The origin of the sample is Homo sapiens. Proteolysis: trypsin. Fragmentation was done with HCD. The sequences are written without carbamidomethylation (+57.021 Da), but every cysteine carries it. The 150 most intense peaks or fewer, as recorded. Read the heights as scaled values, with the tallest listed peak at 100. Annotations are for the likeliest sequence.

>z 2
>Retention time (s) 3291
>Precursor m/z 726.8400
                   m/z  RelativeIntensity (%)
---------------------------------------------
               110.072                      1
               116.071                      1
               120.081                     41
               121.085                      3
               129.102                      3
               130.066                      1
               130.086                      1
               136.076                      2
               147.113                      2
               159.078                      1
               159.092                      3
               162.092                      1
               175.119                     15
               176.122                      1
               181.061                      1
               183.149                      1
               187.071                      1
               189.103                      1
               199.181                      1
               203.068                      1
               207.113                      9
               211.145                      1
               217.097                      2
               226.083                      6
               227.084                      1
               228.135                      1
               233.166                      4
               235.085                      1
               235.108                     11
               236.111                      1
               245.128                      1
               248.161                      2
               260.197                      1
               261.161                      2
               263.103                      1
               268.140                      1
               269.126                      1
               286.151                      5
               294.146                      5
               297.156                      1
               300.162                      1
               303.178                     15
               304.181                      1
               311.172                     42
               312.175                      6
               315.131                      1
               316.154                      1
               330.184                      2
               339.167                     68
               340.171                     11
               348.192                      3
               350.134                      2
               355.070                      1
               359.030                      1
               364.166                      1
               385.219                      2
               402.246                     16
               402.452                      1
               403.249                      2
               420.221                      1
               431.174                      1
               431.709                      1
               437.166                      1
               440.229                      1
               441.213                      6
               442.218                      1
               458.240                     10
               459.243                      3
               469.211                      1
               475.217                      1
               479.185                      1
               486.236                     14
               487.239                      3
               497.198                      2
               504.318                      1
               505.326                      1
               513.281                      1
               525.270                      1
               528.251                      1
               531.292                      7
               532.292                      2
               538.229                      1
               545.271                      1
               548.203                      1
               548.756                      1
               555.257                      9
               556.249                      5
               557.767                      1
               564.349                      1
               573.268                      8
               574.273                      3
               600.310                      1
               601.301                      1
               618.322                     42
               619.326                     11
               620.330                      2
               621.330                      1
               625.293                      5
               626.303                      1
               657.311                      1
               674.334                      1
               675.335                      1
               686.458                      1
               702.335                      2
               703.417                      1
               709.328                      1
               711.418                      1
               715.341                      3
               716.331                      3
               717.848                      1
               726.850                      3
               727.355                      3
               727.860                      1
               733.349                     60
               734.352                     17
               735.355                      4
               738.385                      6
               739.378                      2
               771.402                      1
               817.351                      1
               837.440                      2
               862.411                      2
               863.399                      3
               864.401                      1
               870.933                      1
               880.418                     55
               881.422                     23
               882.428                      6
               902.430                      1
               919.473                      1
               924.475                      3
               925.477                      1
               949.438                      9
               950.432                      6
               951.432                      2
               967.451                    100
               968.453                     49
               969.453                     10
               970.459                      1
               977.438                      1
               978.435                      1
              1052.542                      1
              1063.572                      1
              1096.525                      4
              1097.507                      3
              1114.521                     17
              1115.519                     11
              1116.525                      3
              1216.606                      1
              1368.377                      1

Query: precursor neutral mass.
Neutral mass: 1451.665 Da; formula: (m/z − 1.00728) × 2.

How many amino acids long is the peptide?
12 amino acid residues.

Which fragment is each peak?
y(8) (967.45) | b(3) (339.17) | y(6) (733.35) | y(7) (880.42) | y(8) isotope (968.45) | a(3) (311.17) | y(5) (618.32) | Imm-F (120.08) | y(7) isotope (881.42) | y(6) isotope (734.35) | y(9) (1114.52) | y(3) (402.25) | y(2) (303.18) | y(1) (175.12) | b(4) (486.24) | b(3) isotope (340.17) | internal FS (235.11) | y(5) isotope (619.33) | y(9) isotope (1115.52) | y(8) 2nd isotope (969.45) | a(4) (458.24) | internal FS-CO (207.11) | y(8)-H2O (949.44) | b(5)-H2O (555.26) | b(5) (573.27) | y(4) (531.29) | b(2) (226.08) | a(3) isotope (312.18) | y(7) 2nd isotope (882.43) | y(2)-NH3 (286.15) | y(6) 2nd isotope (735.36) | internal LF-CO (233.17) | Imm-F isotope (121.09) | b(4) isotope (487.24) | y(6)-H2O (715.34) | a(4) isotope (459.24) | y(9) 2nd isotope (1116.53) | b(5) isotope (574.27) | y(7)-NH3 (863.40) | internal LFS (348.19) | internal SFD (350.13) | y(7)-H2O (862.41) | y(5) 2nd isotope (620.33) | internal LF (261.16) | y(3) isotope (403.25) | internal FS-H2O (217.10) | internal LFS-H2O (330.18) | y(4) isotope (532.29) | y(3)-NH3 (385.22) | internal FD (263.10) | internal NL (228.14) | y(5)-NH3 (601.30) | y(2) isotope (304.18) | a(5) (545.27) | y(4)-H2O (513.28) | y(9)-H2O++ (548.76) | y(8) 3rd isotope (970.46) | b(7)-H2O (817.35) | y(9)++ (557.77) | y(5)-H2O (600.31) | y(7)-H2O++ (431.71) | y(1) isotope (176.12) | y(5) 3rd isotope (621.33) | internal SFDS (437.17) | y(7)-NH3 isotope (864.40) | internal SEV (316.15) | b(4)-NH3 (469.21) | b(2) isotope (227.08) | internal DS (203.07) | internal FS isotope (236.11)

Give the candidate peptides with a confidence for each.
  [Gln->pyro-Glu]-QNLFSFDSEVQR (0.99)

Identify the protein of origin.
Dedicator of cytokinesis protein 11 (DOCK11, Q5JSL3), residues 335 to 346.

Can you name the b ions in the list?
b2, b3, b4 and b5.

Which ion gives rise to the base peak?
The annotation at m/z 967.451 is y(8), which stands for the last 8 residues (SFDSEVQR), charge 1+.